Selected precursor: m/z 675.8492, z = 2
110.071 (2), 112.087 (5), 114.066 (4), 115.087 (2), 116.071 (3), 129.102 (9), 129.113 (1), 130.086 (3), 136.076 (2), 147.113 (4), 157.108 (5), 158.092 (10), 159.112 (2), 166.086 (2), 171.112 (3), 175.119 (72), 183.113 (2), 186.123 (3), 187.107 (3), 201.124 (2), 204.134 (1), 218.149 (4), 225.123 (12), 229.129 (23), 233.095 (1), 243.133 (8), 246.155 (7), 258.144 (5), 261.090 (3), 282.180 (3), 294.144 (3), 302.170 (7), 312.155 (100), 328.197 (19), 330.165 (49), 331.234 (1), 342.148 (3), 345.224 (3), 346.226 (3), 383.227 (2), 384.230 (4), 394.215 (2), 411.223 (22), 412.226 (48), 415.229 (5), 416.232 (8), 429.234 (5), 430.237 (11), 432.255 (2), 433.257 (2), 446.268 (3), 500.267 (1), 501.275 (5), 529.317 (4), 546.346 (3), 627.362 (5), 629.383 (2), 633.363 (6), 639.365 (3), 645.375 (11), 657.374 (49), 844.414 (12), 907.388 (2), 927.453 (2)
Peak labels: y1 at 147.11 | y2 at 218.15 | y3 at 331.23 | b8 at 907.39 | y1-H2O at 129.10 | y1-NH3 at 130.09 | y2-NH3 at 201.12 | imm Y at 136.08
Interpretation: KN[+0.9840]GAEYENIIAK
Assignment confidence: 25%
Observed mass: 1349.684 Da

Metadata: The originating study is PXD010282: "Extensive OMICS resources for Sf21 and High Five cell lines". The study's record names Spodoptera frugiperda and Trichoplusia ni. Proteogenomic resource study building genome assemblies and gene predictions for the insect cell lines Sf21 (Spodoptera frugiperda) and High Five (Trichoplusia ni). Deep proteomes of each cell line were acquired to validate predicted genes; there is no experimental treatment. Conditions of this sample: strain: Sf21; material: cells; extract: tryptic peptides, high pH reversed-phase prefractionated; method: MaxQuant Andromeda peak list, HCD FTMS. The enzyme used for digestion was trypsin. Where isotope peaks gave a fragment's charge, it was converted to its singly charged m/z.